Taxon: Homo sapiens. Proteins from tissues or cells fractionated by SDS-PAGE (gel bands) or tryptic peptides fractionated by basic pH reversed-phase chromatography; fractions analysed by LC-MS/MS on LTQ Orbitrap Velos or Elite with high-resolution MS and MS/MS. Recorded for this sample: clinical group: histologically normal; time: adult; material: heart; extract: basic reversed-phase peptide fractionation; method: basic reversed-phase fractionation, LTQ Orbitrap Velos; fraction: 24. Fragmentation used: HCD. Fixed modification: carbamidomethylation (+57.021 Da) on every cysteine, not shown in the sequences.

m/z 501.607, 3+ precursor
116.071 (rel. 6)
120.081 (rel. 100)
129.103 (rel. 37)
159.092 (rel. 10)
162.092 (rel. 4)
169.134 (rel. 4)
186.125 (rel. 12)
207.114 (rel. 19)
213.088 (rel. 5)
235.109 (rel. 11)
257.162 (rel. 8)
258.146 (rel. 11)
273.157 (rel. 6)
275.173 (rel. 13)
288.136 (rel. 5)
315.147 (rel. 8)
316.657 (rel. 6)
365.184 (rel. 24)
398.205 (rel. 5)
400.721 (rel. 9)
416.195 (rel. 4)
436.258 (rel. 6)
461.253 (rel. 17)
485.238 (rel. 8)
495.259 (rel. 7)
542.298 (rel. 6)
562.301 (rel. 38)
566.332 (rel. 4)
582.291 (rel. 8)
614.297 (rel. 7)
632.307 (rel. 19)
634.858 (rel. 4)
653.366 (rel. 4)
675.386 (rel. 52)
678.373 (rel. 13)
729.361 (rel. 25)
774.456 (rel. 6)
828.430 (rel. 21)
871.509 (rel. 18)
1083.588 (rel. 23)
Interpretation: FSGKPDPVITWQK
Conf.: very high, 99%
Other possibilities: -
PTMs: none
Theoretical neutral mass: 1501.7929 Da
Explained intensity: 91%
Cleavages seen: 9 of 12
Protein: Titin (TTN, Q8WZ42)
Protein's organism: Homo sapiens
Order not fixed by the main ion series: G3-K4, P5-D6, Q12-K13
Peak labels:
116.071 (rel. 6) ?
120.081 (rel. 100) F immonium
129.103 (rel. 37) y1-H2O
159.092 (rel. 10) W immonium
162.092 (rel. 4) ?
169.134 (rel. 4) ?
186.125 (rel. 12) GK internal
207.114 (rel. 19) a2
213.088 (rel. 5) PD internal
235.109 (rel. 11) b2
257.162 (rel. 8) y2-H2O
258.146 (rel. 11) y2-NH3
273.157 (rel. 6) SGK internal
275.173 (rel. 13) y2
288.136 (rel. 5) TW internal
315.147 (rel. 8) WQ internal
316.657 (rel. 6) b6++
365.184 (rel. 24) b7++
398.205 (rel. 5) GKPD internal
400.721 (rel. 9) ?
416.195 (rel. 4) TWQ internal
436.258 (rel. 6) y7++
461.253 (rel. 17) y3
485.238 (rel. 8) ?
495.259 (rel. 7) ?
542.298 (rel. 6) y9++
562.301 (rel. 38) y4
566.332 (rel. 4) ?
582.291 (rel. 8) ?
614.297 (rel. 7) b6-H2O
632.307 (rel. 19) b6
634.858 (rel. 4) y11++
653.366 (rel. 4) ?
675.386 (rel. 52) y5
678.373 (rel. 13) y12++
729.361 (rel. 25) b7
774.456 (rel. 6) y6
828.430 (rel. 21) b8
871.509 (rel. 18) y7
1083.588 (rel. 23) y9